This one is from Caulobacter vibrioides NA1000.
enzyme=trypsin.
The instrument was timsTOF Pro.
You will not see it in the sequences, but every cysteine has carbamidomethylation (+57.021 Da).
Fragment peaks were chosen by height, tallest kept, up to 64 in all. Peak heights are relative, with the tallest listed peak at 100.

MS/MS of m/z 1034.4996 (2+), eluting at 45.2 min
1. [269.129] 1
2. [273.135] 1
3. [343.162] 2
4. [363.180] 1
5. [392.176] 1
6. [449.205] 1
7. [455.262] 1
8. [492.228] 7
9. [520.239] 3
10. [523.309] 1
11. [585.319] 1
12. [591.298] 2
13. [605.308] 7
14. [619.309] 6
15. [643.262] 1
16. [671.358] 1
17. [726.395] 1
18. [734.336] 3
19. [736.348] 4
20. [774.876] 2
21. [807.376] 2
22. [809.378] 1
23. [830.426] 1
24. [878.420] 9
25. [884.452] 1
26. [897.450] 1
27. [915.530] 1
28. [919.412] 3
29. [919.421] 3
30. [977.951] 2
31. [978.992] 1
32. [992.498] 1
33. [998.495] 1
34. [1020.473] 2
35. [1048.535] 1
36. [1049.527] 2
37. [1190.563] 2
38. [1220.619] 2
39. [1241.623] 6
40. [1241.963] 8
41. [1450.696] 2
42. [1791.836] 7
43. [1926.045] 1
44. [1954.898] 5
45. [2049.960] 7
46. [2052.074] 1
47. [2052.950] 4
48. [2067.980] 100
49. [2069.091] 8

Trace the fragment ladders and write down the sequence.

Precursor record: m/z 1034.4996 | charge 2+ | neutral mass 2066.985 Da.

y series (read from the C-terminus; start 19.018, water plus a proton):
y(n) 363.180: +344.162 = an unassigned stretch
y(n) 492.228: +129.048 = E
y(n) 605.308: +113.080 = L/I
y(n) 736.348: +131.040 = M
y(n) 807.376: +71.028 = A
y(n) 878.420: +71.044 = A
y(n) 1048.535: +170.115 = a gap that fits A + V, or G + L/I (order open)
y(n) 1220.619: +172.084 = a gap that fits A + T (order open)
y(n) 1791.836: +571.217 = an unassigned stretch
y(n) 1954.898: +163.062 = Y
From: last y ion; to: whole peptide (MH+); difference: 113.09 = L/I

b ladder (N-terminus first), start = proton (1.007):
b(n) 392.176: +391.169 = an unassigned stretch
b(n) 449.205: +57.029 = G
b(n) 520.239: +71.034 = A
b(n) 619.309: +99.070 = V
b(n) 734.336: +115.027 = D
b(n) 919.412: +185.076 = a gap that fits A + N, or G + Q (order open)
b(n) 1020.473: +101.061 = T
b(n) 1190.563: +170.090 = a gap that fits A + V, or G + L/I (order open)

Given the precursor mass, the b ion at 392.176 and the y ion at 1791.836 break bonds that are 115.01 apart: a mass that would fit D
Given the precursor mass, the b ion at 734.336 and the y ion at 1220.619 break bonds that are 114.04 apart: N
Given the precursor mass, the b ion at 919.412 and the y ion at 1220.619 break bonds that are 71.03 apart: A

So far the sequence reads LY[115.01]GAVDNAT[170.090]AAMLE[344.162], with masses in place of the unread parts. Leu and Ile weigh the same, so both are written L.

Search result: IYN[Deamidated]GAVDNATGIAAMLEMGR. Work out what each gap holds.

The gap of 115.01 is N[Deamidated], calculated 115.027.
The gap of 170.090 is GI, calculated 170.106.
The gap of 344.162 is MGR, calculated 344.163.
The whole peptide comes to 2066.977 Da, against 2066.985 measured.

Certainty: high
Peaks accounted for:
int(N[Deamidated]GAV): 343.162
y3: 363.180
b3: 392.176
b4: 449.205
y4: 492.228
b5: 520.239
y5: 605.308
b6: 619.309
b7: 734.336
y6: 736.348
y15++: 774.876
y7: 807.376
y8: 878.420
b9: 919.412
y19++: 977.951
b10: 1020.473
y10: 1048.535
b12: 1190.563
y12: 1220.619
y18: 1791.836
y19: 1954.898
p: 2067.980